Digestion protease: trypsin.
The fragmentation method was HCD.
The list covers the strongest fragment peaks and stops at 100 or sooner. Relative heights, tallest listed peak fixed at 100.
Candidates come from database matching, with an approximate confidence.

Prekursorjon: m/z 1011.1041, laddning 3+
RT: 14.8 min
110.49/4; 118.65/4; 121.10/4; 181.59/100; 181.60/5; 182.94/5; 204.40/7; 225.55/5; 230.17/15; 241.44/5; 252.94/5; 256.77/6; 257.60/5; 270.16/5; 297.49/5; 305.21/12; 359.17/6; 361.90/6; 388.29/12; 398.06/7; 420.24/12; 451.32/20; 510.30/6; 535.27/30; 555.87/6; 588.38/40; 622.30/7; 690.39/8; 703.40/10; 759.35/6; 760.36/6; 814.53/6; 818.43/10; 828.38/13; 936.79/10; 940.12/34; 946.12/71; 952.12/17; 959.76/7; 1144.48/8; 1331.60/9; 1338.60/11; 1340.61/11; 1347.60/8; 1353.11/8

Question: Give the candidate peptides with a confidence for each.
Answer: (tmtpro)-DDSHS(ph)AEDS(ph)EDEK(tmtpro)DDHK(tmtpro)
Posterior probability: 99%

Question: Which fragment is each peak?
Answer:
- y1 +K(tmtpro), 451.32
- y2 +H, 588.38
- y3 +D, 703.40
- y4 +D, 818.43
- y6(2+) +EK(tmtpro), 690.39
- b1 +(tmtpro)-D, 420.24
- b2 +D, 535.27
- b3 +S, 622.30
- b4 +H, 759.35
- b5-98, 828.38
- intact tag, 305.21